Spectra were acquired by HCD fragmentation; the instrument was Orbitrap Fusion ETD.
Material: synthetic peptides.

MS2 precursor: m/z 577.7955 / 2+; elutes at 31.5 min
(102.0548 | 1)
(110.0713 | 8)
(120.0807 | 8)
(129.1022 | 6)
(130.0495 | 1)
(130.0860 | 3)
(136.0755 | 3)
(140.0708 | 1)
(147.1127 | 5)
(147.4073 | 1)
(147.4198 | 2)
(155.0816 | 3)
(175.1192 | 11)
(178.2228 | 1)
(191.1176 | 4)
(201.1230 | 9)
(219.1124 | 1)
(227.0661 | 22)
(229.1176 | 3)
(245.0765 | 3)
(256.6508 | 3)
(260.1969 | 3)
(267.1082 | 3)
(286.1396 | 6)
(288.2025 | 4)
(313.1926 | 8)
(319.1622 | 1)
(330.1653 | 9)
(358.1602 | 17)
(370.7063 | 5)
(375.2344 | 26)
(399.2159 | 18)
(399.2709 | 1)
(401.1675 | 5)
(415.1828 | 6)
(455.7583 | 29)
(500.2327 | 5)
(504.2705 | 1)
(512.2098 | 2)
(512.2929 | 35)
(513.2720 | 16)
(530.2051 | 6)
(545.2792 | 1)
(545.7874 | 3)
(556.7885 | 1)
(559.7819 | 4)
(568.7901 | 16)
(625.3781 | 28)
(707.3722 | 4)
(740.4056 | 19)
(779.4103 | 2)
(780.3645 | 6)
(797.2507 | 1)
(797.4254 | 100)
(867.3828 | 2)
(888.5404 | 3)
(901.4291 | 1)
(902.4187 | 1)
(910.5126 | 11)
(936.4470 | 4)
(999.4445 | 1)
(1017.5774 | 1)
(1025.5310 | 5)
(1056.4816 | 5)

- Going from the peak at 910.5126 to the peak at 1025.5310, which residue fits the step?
  Gap of 115.0184 observed, consistent with residue mass 115.0269 for aspartate (D).

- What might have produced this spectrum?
  [Acetyl]-SDLGDIHSIR
How sure: 90%

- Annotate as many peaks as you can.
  [(102.05, "a1"), (110.07, "imm. H"), (130.05, "b1"), (175.12, "y1"), (201.12, "int(SI)"), (227.07, "b2-H2O"), (229.12, "int(DL)"), (245.08, "b2"), (286.14, "int(DLG)"), (288.20, "y2"), (313.19, "y5^2"), (330.17, "a3"), (358.16, "b3"), (370.71, "y6^2"), (375.23, "y3"), (399.22, "y7^2"), (401.17, "int(DLGD)"), (415.18, "b4"), (455.76, "y8^2"), (504.27, "y9-H2O^2"), (512.29, "y4"), (513.27, "y9^2"), (530.21, "b5"), (568.79, "precursor-H2O^2"), (625.38, "y5"), (740.41, "y6"), (779.41, "y7-H2O"), (797.43, "y7"), (867.38, "b8"), (910.51, "y8"), (1025.53, "y9")]

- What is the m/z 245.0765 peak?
  The ion b2 gives the peak at m/z 245.0765; it corresponds to the first 2 residues (SD), charge 1+.